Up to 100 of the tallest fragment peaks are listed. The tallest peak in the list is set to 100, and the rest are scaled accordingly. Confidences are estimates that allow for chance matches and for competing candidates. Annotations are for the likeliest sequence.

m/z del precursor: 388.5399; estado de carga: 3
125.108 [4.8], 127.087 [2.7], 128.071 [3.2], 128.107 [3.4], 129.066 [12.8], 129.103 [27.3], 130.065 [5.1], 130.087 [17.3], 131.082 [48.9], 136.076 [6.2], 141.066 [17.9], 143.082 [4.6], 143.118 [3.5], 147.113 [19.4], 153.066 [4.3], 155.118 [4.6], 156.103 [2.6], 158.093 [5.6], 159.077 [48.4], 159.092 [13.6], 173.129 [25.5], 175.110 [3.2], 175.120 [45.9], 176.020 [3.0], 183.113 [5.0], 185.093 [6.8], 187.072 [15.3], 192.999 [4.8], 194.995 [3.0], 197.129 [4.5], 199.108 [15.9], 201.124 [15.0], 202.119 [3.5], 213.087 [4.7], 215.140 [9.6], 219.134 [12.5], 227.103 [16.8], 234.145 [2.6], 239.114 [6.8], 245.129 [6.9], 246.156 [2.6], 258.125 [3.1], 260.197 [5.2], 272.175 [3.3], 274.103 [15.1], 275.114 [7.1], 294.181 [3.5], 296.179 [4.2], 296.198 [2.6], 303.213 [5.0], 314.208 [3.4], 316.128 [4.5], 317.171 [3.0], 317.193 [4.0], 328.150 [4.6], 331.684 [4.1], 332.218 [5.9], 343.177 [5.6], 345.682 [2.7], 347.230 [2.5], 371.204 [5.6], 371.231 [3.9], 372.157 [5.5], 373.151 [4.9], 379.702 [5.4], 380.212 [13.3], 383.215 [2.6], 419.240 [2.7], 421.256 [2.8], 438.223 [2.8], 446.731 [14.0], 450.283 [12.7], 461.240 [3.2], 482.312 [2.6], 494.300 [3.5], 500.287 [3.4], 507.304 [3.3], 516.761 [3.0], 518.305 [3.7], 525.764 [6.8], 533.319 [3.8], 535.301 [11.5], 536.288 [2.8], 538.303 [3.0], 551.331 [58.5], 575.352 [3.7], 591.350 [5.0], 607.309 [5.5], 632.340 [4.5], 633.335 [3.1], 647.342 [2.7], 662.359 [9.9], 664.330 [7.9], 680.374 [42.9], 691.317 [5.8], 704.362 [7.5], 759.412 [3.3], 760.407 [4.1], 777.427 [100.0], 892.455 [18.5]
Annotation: y6+ (777.427), y4+ (551.331), internal SA-CO (131.082), internal SA (159.077), y1+ (175.120), y5+ (680.374), a2+ (173.129), y7+ (892.455), internal SA-H2O (141.066), internal PE (227.103), internal PE-CO (199.108), internal AD (187.072), internal SAD (274.103), b2+ (201.124), y7++ (446.731), y6-H2O++ (380.212), y3+ (450.283), y5-H2O+ (662.359), internal DP-CO (185.093), y9++ (525.764), y1-NH3+ (158.093), b2-H2O+ (183.113), y2+ (303.213), internal DP (213.087), internal PET (328.150), y5-H2O++ (331.684), y6-NH3+ (760.407), y4-H2O+ (533.319), y6-H2O+ (759.412), y9-H2O++ (516.761)
Matches: {"LSADPETFKR": 0.99}
PTMs: none; Formula: C51H82N14O17; Precursor error: -0.3 ppm; Matched intensity: 61%; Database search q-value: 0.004; Neutral mass: 1162.598 Da; Peptide ends: one end was not made by the enzyme

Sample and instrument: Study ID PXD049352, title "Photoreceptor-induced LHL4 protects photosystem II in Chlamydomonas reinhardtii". organism=Chlamydomonas reinhardtii. Protease for the digest: trypsin. Acquired on Orbitrap Exploris 480.